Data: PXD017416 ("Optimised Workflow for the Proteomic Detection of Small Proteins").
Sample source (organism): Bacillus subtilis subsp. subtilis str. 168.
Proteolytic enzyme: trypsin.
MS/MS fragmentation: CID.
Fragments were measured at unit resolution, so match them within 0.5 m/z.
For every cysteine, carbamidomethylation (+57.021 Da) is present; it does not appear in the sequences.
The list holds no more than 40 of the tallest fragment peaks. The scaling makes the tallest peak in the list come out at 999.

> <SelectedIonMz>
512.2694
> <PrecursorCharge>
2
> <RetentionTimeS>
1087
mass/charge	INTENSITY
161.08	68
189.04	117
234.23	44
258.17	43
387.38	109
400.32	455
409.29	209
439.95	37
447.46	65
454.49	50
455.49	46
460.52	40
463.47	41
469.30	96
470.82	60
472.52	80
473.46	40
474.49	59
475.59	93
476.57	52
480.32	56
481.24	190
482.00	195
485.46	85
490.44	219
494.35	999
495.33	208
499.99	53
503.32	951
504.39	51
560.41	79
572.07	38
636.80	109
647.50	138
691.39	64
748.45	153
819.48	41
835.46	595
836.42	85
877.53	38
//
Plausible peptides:
1. TSSTSLNVSK [99%]
Monoisotopic mass: 1022.5244 Da
Precursor error: -0.2 ppm
Bonds covered: 8 of 9
Neutral mass: 1022.524 Da
Order not shown by the fragments: T1-S2
Marked peaks:
mz,ion
161.08,a2
189.04,b2
234.23,y2
258.17,b3-H2O
409.29,y8-H2O^2+
447.46,y4
503.32,precursor-H2O^2+
560.41,y5
647.50,y6
691.39,b7
748.45,y7
835.46,y8
836.42,y8 isotope
877.53,b9